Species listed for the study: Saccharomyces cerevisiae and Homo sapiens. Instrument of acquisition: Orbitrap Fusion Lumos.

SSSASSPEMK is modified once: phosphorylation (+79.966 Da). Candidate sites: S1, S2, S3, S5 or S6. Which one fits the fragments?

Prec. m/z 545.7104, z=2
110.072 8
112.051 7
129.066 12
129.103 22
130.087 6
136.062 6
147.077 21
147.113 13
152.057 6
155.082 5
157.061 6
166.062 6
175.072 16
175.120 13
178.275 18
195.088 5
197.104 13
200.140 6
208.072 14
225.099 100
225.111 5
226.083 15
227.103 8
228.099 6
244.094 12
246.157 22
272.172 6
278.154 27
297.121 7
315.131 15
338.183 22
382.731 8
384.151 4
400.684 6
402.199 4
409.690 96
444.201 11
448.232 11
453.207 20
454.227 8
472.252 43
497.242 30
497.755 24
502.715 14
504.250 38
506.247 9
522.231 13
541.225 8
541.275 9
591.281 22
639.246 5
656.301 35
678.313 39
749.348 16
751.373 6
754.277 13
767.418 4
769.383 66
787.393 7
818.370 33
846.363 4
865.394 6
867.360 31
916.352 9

The modification must be on S3, not on S2, to fit b2 at 175.072 and y8 at 916.352. The modification must be on S3, not on S1, to fit b2 at 175.072 and y8 at 916.352. The assignment to S3 agrees with y6 at 678.313 and y7 at 749.348, while the assignment to S5 does not. With the modification at S3, the peptide reads SSS[+79.9663]ASSPEMK.

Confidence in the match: 98%
Matched peaks: 147.113 y1; 278.154 y2; 504.250 y4; 591.281 y5; 678.313 y6; 749.348 y7; 916.352 y8; 175.072 b2; 129.103 y1-18; 130.087 y1-17; 818.370 y8-98; 409.690 y8-98^2; 453.207 y9-98^2; 157.061 b2-18; 244.094 b3-98; 315.131 b4-98; 147.077 a2